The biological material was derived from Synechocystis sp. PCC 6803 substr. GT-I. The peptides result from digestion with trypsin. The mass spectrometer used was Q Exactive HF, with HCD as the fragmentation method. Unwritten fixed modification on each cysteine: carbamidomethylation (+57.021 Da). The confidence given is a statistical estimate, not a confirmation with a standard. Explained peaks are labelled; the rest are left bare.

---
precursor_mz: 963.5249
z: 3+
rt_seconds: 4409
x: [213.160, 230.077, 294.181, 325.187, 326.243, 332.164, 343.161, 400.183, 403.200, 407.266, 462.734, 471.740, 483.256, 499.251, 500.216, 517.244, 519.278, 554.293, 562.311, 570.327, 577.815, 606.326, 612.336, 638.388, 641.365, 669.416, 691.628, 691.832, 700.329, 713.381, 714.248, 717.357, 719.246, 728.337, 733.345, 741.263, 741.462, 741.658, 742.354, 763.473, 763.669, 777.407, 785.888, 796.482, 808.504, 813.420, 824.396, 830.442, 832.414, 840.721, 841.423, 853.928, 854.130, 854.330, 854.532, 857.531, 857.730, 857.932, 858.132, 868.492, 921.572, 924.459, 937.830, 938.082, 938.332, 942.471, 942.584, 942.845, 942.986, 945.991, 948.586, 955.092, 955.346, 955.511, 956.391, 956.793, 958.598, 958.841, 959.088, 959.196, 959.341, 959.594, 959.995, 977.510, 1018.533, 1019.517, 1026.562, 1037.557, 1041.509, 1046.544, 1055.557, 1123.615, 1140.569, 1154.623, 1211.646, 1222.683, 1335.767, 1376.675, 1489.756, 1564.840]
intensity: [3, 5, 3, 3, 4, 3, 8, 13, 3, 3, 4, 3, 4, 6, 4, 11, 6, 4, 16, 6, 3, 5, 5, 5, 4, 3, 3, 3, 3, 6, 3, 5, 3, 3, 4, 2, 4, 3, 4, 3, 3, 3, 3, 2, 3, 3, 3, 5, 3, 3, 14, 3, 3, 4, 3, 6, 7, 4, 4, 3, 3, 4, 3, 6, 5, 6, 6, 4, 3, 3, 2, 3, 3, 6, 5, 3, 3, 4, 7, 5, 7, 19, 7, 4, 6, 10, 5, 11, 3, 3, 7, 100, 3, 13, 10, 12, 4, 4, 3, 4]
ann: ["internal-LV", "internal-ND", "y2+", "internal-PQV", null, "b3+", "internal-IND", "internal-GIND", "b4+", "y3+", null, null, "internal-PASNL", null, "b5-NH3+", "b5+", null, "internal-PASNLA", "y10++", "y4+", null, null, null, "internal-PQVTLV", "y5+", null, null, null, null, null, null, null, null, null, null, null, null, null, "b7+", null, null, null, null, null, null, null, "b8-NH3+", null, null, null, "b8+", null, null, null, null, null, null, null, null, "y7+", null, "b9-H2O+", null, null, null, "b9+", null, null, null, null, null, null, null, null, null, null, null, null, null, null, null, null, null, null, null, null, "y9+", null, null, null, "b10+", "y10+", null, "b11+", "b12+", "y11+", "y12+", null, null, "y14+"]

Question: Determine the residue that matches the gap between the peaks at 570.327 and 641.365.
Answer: The difference is 71.038, which corresponds to alanine (A), residue mass 71.037.

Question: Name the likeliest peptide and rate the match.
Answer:
* IAM[Oxidation]ANPQVTLVGINDLVPASNLAYLFK (almost certain, 99%)

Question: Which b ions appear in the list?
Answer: b3, b4, b5, b7, b8, b9, b10, b11 and b12.

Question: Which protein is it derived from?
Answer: Glyceraldehyde-3-phosphate dehydrogenase 1 (gap1, P49433), residues 19 to 45.

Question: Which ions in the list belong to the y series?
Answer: y2, y3, y4, y5, y7, y9, y10, y11, y12 and y14.